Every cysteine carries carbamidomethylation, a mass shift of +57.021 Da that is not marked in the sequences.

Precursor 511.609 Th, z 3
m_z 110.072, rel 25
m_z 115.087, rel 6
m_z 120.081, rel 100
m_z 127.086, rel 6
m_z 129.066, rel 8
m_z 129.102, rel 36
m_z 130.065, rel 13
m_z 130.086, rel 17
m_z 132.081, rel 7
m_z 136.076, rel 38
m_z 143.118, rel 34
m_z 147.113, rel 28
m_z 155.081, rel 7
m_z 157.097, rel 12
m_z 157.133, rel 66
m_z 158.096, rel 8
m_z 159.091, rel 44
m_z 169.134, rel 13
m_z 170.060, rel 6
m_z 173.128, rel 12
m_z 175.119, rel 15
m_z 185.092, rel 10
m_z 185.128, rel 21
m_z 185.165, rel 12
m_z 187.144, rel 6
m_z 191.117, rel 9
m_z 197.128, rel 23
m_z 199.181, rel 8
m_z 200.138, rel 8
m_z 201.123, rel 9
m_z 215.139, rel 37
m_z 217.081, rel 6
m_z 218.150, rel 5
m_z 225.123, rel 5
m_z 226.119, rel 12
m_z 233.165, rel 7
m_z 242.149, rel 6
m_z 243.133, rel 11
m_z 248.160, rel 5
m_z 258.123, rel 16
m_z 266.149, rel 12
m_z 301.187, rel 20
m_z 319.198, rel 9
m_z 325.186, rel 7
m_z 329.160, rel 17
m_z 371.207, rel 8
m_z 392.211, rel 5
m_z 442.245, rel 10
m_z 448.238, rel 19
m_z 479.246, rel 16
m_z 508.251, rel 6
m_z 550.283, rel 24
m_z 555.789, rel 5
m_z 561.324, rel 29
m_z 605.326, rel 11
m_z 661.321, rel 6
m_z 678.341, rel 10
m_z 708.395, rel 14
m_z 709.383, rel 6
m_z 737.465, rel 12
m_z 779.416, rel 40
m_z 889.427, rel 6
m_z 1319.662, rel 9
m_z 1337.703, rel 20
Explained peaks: y1 = 147.113 | y2 = 218.150 | y4 = 392.211 | y5 = 479.246 | y6 = 550.283 | y7 = 678.341 | b2 = 185.128 | b3 = 371.207 | b4 = 442.245 | y1-H2O = 129.102 | y1-NH3 = 130.086 | y2-H2O = 200.138 | y2-NH3 = 201.123 | y7-NH3 = 661.321 | a2 = 157.133 | internal WAA = 329.160 | imm. W = 159.091
What it could be:
#1 AIWAALQTQASSSAK, probability 0.99
Chemical formula: C67H109N19O22
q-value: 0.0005
Protein match: UDP-glucose:glycoprotein glucosyltransferase 1 (Uggt1, Q6P5E4)
Residues: 813-827
Species: Mus musculus
Measured neutral mass: 1531.805 Da
Order not fixed by the main ion series: A1-I2, A5-T8

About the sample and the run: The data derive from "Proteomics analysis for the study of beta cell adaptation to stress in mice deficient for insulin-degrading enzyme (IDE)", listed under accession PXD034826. The sample was obtained from Mus musculus. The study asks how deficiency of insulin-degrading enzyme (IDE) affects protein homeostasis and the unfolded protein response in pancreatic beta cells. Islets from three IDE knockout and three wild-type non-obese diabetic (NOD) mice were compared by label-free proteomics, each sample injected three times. Experimental condition: strain: NOD; material: pancreatic islets. Protease used: trypsin. Run on timsTOF. Fragment peaks have been charge-reduced to 1+ wherever their charge could be determined.